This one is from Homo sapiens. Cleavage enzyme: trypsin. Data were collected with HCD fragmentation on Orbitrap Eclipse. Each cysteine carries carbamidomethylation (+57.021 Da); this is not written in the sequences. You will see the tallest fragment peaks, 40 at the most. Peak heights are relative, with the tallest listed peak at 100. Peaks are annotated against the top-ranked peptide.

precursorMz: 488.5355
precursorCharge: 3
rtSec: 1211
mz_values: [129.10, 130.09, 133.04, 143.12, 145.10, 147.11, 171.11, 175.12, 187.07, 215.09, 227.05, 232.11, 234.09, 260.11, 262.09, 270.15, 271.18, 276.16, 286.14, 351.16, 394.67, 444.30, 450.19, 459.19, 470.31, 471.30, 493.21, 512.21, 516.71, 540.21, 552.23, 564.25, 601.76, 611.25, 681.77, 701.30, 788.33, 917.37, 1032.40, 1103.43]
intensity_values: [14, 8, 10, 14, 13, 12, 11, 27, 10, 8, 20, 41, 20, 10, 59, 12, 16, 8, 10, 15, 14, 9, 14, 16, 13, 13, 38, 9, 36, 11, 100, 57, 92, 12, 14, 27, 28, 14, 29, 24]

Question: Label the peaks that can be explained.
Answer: 147.11 y1 +K; 276.16 y2 +E; 493.21 y4 +GC; 564.25 y5 +A; 701.30 y6 +H; 351.16 y6++; 788.33 y7 +S; 394.67 y7++; 917.37 y8 +E; 459.19 y8++; 1032.40 y9 +D; 516.71 y9++; 552.23 y10++ +A; 601.76 y11++ +V; 681.77 y12++ +C; 262.09 b2 +TC; 129.10 y1-H2O; 130.09 y1-NH3; 450.19 y8-H2O++; 234.09 a2; 143.12 internal VA-CO; 171.11 internal VA; 187.07 internal AD; 232.11 internal CV-CO; 260.11 internal CV; 286.14 internal VAD; 133.04 imm C(cam)

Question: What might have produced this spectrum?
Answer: TCVADESHAGCEK (confident)

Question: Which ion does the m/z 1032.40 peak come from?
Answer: At m/z 1032.40 the ion is y9, which denotes the last 9 residues (DESHAGCEK), charge 1+.